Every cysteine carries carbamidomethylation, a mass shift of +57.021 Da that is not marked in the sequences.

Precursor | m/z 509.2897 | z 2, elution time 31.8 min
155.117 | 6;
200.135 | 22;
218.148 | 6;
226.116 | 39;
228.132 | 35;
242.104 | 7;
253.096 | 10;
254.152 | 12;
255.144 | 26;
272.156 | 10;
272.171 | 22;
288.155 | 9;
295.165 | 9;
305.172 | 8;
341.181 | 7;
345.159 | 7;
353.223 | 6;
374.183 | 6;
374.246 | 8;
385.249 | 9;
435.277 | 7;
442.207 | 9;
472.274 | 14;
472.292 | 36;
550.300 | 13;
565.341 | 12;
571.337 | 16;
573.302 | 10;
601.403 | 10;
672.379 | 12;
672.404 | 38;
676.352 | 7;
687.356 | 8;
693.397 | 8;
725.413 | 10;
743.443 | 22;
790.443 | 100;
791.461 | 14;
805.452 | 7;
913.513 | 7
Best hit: NIPQFSLAK (99%)
Modified residues: none; Chemical formula: C47H76N12O13; Precursor error: -0.6 ppm; Backbone bonds with an ion: 5 of 8; Protein match: AFG1-like ATPase (Afg1l, Q3V384); Neutral mass: 1016.565 Da
Assignments: y2 (218.15) | b2 (228.13) | y5 (565.34) | int(PQFSL) (573.30) | b6 (687.36) | y6 (693.40) | y7 (790.44)

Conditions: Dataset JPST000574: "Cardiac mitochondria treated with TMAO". Sample organism: Mus musculus. The protease here was trypsin. The experiment used TripleTOF 5600 as its mass spectrometer.